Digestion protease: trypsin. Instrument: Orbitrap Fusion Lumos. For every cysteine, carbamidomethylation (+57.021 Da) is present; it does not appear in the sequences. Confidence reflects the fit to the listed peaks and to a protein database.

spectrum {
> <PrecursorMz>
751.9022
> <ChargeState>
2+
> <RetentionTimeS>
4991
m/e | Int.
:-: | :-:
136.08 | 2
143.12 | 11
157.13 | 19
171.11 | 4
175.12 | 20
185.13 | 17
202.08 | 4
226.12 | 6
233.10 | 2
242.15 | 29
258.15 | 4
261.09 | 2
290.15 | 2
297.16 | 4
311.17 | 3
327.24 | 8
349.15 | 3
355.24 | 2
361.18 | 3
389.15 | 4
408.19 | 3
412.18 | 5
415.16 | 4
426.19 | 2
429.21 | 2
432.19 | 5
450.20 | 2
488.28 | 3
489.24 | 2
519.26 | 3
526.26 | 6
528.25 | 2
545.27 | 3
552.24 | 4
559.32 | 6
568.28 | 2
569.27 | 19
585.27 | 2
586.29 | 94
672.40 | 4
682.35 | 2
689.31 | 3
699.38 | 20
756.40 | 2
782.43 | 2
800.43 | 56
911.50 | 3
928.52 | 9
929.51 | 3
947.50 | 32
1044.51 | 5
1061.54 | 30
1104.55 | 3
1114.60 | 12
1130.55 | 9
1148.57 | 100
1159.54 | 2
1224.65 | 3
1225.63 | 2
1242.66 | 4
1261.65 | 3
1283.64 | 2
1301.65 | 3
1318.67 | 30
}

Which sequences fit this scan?
AIGISNFTIPQADR
Confidence: 0.99

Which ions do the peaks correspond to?
143.12: IG-28 internal, 157.13: a2, 171.11: IG internal, 175.12: y1, 185.13: b2, 202.08: SN internal, 226.12: PQ internal, 242.15: b3, 258.15: GIS internal, 290.15: y2, 297.16: PQA internal, 327.24: a4, 349.15: SNF internal, 355.24: b4, 361.18: y3, 412.18: PQAD internal, 450.20: SNFT internal, 489.24: y4, 568.28: y5-18, 569.27: y5-17, 586.29: y5, 682.35: y6-17, 699.38: y6, 800.43: y7, 947.50: y8, 1044.51: y9-17, 1061.54: y9, 1148.57: y10, 1261.65: y11, 1301.65: y12-17, 1318.67: y12

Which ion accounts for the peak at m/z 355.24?
mz=355.24; ion=b4; description=the first 4 residues (AIGI), charge 1+